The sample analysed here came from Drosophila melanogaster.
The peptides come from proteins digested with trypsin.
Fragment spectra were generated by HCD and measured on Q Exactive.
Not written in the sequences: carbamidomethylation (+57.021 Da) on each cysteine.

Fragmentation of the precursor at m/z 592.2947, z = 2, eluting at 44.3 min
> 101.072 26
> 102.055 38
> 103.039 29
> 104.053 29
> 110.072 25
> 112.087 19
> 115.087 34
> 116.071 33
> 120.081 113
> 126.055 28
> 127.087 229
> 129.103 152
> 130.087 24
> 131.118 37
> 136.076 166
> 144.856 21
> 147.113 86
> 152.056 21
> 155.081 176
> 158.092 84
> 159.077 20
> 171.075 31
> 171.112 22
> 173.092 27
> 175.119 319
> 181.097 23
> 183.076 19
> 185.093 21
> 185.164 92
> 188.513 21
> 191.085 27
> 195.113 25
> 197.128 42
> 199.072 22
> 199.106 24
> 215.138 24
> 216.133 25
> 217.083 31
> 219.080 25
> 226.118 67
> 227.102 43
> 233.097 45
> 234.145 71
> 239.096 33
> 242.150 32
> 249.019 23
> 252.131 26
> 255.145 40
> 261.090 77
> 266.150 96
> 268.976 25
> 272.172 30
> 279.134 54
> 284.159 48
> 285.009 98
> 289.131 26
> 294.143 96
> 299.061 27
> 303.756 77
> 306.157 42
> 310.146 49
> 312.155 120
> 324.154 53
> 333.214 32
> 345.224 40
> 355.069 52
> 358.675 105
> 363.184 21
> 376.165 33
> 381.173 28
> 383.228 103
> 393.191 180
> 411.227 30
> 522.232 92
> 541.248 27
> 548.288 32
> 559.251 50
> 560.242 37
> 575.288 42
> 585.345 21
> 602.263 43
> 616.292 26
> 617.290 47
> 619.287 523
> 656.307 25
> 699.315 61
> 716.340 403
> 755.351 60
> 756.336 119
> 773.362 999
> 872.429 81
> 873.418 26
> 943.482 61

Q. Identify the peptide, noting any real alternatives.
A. [-17.0265]-QSLVGPPESMR (confident, 99%)

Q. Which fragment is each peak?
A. 101.07 [Imm-Q]; 102.06 [Imm-E]; 104.05 [Imm-M]; 112.09 [Imm-R-NH3]; 127.09 [int. GP-CO]; 155.08 [int. GP]; 158.09 [y1-NH3]; 171.08 [a2]; 175.12 [y1]; 191.09 [int. SM-CO]; 195.11 [int. PP]; 199.07 [b2]; 199.11 [int. PE-CO]; 217.08 [int. ES]; 219.08 [int. SM]; 227.10 [int. PE]; 284.16 [a3]; 289.13 [y2-NH3]; 294.14 [b3-H2O]; 306.16 [y2]; 310.15 [y5++]; 312.16 [b3]; 324.15 [int. PPE]; 358.68 [y6++]; 376.17 [y3-NH3]; 383.23 [a4]; 393.19 [y3]; 411.23 [b4]; 522.23 [y4]; 602.26 [y5-NH3]; 619.29 [y5]; 699.32 [y6-NH3]; 716.34 [y6]; 755.35 [y7-H2O]; 756.34 [y7-NH3]; 773.36 [y7]; 872.43 [y8]